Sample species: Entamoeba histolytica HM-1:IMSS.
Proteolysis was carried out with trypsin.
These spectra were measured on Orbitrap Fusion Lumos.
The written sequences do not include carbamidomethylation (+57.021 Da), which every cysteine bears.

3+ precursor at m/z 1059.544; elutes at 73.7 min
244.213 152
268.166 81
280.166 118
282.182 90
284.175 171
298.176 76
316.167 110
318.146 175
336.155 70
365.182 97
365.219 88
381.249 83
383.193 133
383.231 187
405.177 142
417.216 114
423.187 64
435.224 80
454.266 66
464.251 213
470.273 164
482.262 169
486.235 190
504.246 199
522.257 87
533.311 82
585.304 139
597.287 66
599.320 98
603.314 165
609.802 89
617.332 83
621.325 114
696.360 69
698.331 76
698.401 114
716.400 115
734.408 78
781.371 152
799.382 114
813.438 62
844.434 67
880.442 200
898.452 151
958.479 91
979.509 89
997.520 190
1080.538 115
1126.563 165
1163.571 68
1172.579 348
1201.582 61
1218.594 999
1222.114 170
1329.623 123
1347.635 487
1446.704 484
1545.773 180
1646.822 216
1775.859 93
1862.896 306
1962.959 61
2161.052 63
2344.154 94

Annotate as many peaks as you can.
y2 +HK 284.18; y4 +SV 470.27; y7 +CTL 844.43; y8 +N 958.48; y10 +PY 1218.59; y10²⁺ 609.80; y11 +E 1347.64; y12 +V 1446.70; y13 +V 1545.77; y14 +T 1646.82; y15 +E 1775.86; y16 +S 1862.90; y19²⁺ +PTV 1080.54; y21 +PS 2344.15; y21²⁺ 1172.58; y22²⁺ +V 1222.11; b7 734.41; y11-H2O 1329.62; y21-H2O²⁺ 1163.57; b3-H2O 282.18; b4-H2O 383.23; b6-H2O 617.33; b7-H2O 716.40; int. PTV-H2O 280.17; int. PTV 298.18; int. STF-H2O 318.15; int. STF 336.16; int. PSPT 383.19; int. STFS 423.19; int. TFSV 435.22; int. PSPTV 482.26

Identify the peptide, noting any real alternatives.
VISTFSVVPSPTVSETVVEPYNCTLSVHK
Assignment confidence: 99%
Close rivals: none in contention

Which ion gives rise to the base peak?
The peak at m/z 1218.594 is assigned to y10, which represents the last 10 residues (PYNCTLSVHK), charge 1+.

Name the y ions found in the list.
y2, y4, y7, y8, y10, y11, y12, y13, y14, y15, y16, y19, y21 and y22.

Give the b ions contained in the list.
b7.

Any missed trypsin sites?
Count: 0.